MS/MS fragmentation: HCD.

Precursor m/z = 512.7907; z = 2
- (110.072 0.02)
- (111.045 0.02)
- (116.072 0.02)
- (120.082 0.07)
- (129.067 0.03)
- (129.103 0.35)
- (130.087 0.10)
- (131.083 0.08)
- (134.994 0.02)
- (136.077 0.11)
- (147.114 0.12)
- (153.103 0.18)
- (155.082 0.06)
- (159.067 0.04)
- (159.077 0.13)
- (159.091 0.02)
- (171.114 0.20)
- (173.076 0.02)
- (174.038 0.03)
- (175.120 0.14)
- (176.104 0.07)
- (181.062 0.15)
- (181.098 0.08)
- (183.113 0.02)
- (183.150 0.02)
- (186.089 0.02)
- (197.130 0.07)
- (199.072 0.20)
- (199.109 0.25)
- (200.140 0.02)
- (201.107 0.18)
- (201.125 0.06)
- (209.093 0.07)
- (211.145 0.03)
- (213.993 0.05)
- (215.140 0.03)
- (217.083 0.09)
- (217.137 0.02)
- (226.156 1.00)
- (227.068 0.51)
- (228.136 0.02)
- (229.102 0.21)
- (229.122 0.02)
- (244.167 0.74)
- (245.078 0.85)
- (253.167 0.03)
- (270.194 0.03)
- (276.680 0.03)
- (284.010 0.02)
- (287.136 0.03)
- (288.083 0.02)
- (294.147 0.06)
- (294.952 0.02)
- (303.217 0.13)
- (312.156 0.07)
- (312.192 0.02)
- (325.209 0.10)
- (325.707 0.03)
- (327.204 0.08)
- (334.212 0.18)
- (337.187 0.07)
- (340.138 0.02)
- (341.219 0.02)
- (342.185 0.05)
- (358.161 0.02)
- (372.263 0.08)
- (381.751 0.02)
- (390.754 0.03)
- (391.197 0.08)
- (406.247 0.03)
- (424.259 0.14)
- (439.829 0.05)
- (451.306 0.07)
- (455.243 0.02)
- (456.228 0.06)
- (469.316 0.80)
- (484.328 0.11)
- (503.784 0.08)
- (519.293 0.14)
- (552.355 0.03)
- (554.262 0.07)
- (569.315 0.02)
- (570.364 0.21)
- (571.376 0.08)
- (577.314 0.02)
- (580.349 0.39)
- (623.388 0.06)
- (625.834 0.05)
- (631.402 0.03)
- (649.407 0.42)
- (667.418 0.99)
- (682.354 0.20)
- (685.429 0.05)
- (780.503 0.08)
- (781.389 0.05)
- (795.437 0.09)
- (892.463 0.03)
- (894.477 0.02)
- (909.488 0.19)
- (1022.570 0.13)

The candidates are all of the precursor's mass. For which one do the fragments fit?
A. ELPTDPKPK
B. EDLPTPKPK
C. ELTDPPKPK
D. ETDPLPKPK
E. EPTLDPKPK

EDLPTPKPK, choice B.

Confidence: 99%
Peak labels: 147.114 (y1); 244.167 (y2); 372.263 (y3); 469.316 (y4); 570.364 (y5); 667.418 (y6); 334.212 (y6++); 780.503 (y7); 390.754 (y7++); 245.078 (b2); 358.161 (b3); 129.103 (y1-H2O); 130.087 (y1-NH3); 226.156 (y2-H2O); 451.306 (y4-H2O); 552.355 (y5-H2O); 276.680 (y5-H2O++); 649.407 (y6-H2O); 325.209 (y6-H2O++); 381.751 (y7-H2O++); 227.068 (b2-H2O); 217.083 (a2); 503.784 (precursor-H2O++); 171.114 (int(PT-CO)); 181.098 (int(PT-H2O)); 183.150 (int(LP-CO)); 199.109 (int(PT)); 201.125 (int(DL-CO)); 211.145 (int(LP)); 229.122 (int(DL)); 312.192 (int(LPT)); 327.204 (int(TPK)); 424.259 (int(PTPK))